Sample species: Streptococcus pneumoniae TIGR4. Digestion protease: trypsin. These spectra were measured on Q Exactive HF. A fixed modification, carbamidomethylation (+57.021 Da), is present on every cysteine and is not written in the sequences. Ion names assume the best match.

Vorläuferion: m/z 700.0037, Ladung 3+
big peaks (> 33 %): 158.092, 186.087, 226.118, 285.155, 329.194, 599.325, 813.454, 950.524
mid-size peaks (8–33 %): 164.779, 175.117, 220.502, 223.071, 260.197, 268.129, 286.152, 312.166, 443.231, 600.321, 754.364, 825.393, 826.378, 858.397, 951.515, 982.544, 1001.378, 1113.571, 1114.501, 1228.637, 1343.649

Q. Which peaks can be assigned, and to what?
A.
175.117,y1
329.194,y3
443.231,y4
599.325,y6
813.454,y8
950.524,y9
1113.571,y10
1343.649,y12
186.087,b2
285.155,b3
312.166,y3-NH3
268.129,b3-NH3
158.092,a2

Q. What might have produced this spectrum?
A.
- NAVVGANEDDYHLTGVNPGR (confidence 99%)

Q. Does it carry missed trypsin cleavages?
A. Missed sites: 0.

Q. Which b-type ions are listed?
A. b2 and b3.

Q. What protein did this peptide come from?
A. Proline--tRNA ligase (proS, Q97SR1), residues 393 to 412.